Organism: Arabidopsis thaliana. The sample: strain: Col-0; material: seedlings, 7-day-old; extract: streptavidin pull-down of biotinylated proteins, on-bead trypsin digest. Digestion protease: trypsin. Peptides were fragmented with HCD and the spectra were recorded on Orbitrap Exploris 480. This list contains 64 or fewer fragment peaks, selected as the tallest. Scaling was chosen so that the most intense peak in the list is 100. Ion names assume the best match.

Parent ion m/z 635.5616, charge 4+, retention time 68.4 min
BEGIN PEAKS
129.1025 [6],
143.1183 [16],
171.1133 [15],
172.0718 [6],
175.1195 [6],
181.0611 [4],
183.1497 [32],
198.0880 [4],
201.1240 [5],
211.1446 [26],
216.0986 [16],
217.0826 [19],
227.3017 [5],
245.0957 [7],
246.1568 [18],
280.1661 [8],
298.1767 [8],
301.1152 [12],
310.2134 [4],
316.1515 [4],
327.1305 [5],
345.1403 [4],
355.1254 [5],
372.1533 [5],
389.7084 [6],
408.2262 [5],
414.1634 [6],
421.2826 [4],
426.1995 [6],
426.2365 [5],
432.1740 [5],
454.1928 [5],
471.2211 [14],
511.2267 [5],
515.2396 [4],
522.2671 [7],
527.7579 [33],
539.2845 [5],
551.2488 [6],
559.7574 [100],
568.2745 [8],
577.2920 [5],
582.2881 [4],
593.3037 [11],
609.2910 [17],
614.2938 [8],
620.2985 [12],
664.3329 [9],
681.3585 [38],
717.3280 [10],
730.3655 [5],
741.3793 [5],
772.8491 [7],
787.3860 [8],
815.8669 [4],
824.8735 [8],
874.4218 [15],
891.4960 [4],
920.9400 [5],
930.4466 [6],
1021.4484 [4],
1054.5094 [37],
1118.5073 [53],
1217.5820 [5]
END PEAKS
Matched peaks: 175.1195 y1 +R | 246.1568 y2 +A | 522.2671 y4 +FE | 593.3037 y5 +A | 730.3655 y6 +H | 787.3860 y7 +G | 874.4218 y8 +S | 1021.4484 y9 +M(ox) | 511.2267 y9^2+ | 1118.5073 y10 +P | 559.7574 y10^2+ | 1217.5820 y11 +V | 609.2910 y11^2+ | 717.3280 y13^2+ +SE | 824.8735 y15^2+ +SQ | 620.2985 y17^3+ +PL | 171.1133 b2 +VA | 471.2211 b5 +NGE | 568.2745 b6 +P | 681.3585 b7 +L | 891.4960 b9 +PL | 1054.5094 y10-CH4SO | 527.7579 y10-CH4SO^2+ | 577.2920 y11-CH4SO^2+ | 772.8491 y14-NH3^2+ | 815.8669 y15-H2O^2+ | 920.9400 y17-H2O^2+ | 454.1928 b5-NH3 | 551.2488 b6-NH3 | 664.3329 b7-NH3 | 143.1183 a2 | 172.0718 internal NG | 183.1497 internal PL-CO | 198.0880 internal SQ-H2O | 201.1240 internal LS | 211.1446 internal PL | 216.0986 internal SQ | 217.0826 internal SE | 245.0957 internal PM(ox) | 280.1661 internal PLS-H2O | 298.1767 internal PLS | 301.1152 internal NGE | 316.1515 internal SEV | 327.1305 internal QSE-H2O | 345.1403 internal QSE | 372.1533 internal ANGE | 421.2826 internal PLPL | 426.2365 internal PLSQ | 432.1740 internal SQSE
Peptide: VANGEPLPLSQSEVPM(ox)SGHAFEAR
Conf.: almost certain, 99%
Alternatives: n/a
Modifications: oxidation on M16
Mass error: +0.0 ppm
Matched intensity: 89%
Neutral mass: 2538.217 Da